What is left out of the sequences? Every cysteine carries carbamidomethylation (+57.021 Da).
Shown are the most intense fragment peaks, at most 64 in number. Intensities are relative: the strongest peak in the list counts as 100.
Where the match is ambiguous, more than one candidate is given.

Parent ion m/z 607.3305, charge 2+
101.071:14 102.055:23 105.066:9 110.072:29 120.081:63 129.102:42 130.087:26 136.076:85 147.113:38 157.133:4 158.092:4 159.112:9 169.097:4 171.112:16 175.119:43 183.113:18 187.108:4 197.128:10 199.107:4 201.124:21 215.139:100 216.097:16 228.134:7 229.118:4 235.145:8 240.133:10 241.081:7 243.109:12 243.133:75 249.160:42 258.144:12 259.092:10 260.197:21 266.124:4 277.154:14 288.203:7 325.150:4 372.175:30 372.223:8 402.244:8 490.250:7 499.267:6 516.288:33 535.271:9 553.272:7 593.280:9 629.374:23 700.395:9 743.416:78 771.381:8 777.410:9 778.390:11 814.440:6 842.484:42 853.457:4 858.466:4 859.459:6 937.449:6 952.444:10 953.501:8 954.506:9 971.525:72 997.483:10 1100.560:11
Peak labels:
ion	m/z
y1+ +R	175.119
y2+ +I	288.203
y3+ +N	402.244
y4+ +N	516.288
y5+ +L	629.374
y6+ +N	743.416
y7+ +V	842.484
y8+ +E	971.525
y9+ +E	1100.560
b2+ +LE	243.133
b3+ +E	372.175
y1-NH3+	158.092
y4-NH3+	499.267
y8-NH3+	954.506
a2+	215.139
int EV-CO	201.124
int NL	228.134
int EV	229.118
int EE-H2O	241.081
int EE	259.092
immonium E	102.055
Top hit: LEEVNLNNIR
Est. probability: 0.99
Mods: none; Calculated monoisotopic mass: 1212.6463 Da; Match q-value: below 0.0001; Protein: Tropomodulin-1 (TMOD1, P28289); Position in protein: 197-206; Order not shown by the fragments: none

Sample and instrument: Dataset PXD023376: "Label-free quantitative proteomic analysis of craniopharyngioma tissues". The sample was sourced from Homo sapiens. Recorded for this sample: material: tumor tissue; clinical group: adamantinomatous craniopharyngioma. Cleavage enzyme: trypsin. Fragmentation was carried out by HCD, with Q Exactive Plus as the instrument.